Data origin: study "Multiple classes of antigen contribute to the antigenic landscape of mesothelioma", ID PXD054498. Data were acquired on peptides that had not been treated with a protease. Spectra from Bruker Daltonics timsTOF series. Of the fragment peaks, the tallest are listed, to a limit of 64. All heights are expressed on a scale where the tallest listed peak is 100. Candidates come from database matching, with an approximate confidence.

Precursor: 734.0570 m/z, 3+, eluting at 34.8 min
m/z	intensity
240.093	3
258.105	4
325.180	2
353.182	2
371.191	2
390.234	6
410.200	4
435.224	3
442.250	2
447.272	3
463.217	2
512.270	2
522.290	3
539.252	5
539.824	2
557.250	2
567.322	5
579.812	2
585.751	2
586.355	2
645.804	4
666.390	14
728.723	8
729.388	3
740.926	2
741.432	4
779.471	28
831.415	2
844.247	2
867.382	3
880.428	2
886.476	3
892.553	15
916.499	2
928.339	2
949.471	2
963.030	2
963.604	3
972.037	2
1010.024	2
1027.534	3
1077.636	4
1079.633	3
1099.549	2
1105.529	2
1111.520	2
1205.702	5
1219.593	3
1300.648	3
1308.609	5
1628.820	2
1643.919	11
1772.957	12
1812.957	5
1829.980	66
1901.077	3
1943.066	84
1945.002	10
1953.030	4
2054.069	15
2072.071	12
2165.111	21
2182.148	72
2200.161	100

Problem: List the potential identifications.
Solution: EQLGEYKFQNALLVRYTK
Conf.: secure

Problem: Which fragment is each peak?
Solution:
2200.161 → precursor
1943.066 → y16
1829.980 → y15
779.471 → y6
892.553 → y7
2054.069 → b17
666.390 → y5
1772.957 → y14
1643.919 → y13
390.234 → y6++
1308.609 → b11
1205.702 → y10
1812.957 → y15-NH3
539.252 → b5-H2O
567.322 → y4
645.804 → b11-H2O++
1953.030 → b16
410.200 → b4-H2O
1077.636 → y9
258.105 → b2
240.093 → b2-H2O
1027.534 → b17++
963.604 → y8
886.476 → b15-H2O++
463.217 → internal LGEY
740.926 → y12++
1105.529 → b9-H2O
353.182 → b3-H2O
963.030 → y16-H2O++
325.180 → y5-NH3++
371.191 → b3
557.250 → b5
972.037 → y16++

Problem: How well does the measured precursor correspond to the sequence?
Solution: Compared with the calculated m/z (734.0635), the error amounts to -8.9 ppm.

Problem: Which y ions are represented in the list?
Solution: y4, y5, y6, y7, y8, y9, y10, y12, y13, y14, y15 and y16.

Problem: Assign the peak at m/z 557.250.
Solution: What appears at m/z 557.250 is b5, namely the first 5 residues (EQLGE), charge 1+.

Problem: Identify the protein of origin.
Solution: Albumin (ALB, P02768), residues 420 to 437.